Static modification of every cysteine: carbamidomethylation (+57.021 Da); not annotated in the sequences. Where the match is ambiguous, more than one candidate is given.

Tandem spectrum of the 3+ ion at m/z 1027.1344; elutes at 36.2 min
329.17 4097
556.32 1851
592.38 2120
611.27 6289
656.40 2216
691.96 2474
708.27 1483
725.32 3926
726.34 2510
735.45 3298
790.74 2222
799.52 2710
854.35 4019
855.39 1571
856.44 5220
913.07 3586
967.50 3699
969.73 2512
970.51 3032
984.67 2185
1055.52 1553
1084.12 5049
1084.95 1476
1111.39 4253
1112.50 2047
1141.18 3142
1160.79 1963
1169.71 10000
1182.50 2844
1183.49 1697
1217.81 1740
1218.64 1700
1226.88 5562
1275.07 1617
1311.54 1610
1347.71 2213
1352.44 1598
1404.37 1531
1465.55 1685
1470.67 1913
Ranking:
* AGGSNGSNNGN[Ammonia-loss]NNNLNQSAEAGSIENPGKPGR (doubtful, 15%)
* AGGSNGSN[Ammonia-loss]NGNNNNLNQSAEAGSIENPGKPGR (doubtful, 15%)
* AGGSNGSNN[Ammonia-loss]GNNNNLNQSAEAGSIENPGKPGR (doubtful, 10%)
* AGGSNGSNNGNN[Ammonia-loss]NNLNQSAEAGSIENPGKPGR (doubtful, 10%)
The peaks do not settle the modification site.
Annotated peaks (top candidate):
329.17 y3
556.32 y11++
611.27 y6
656.40 y13++
691.96 y14++
708.27 y7-NH3
725.32 y7
735.45 y15++
799.52 y16++
854.35 y8
855.39 y8 13C
856.44 y17++
913.07 y18++
967.50 y9
969.73 y19++
984.67 y30+++ or b21++
1084.12 y21++
1111.39 y11
1112.50 y11 13C
1141.18 b13
1160.79 y23++
1182.50 y12
1183.49 y12 13C
1217.81 y24++
1275.07 y25++
1311.54 y13
1404.37 y28++

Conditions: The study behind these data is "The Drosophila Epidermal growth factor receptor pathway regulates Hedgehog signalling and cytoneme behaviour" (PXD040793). The sample is from Drosophila melanogaster. Sample conditions: material: whole larvae; genotype: act-Gal4, Gal80ts > UAS-Ihog-RFP; treatment: RFP-Trap pull-down of Ihog-RFP; time: 18 h transgene expression; extract: RFP-Trap immunoprecipitate. The digesting enzyme was trypsin. Fragment spectra were generated by CID and measured on LTQ Orbitrap Velos. Fragment m/z values are accurate only to about 0.5.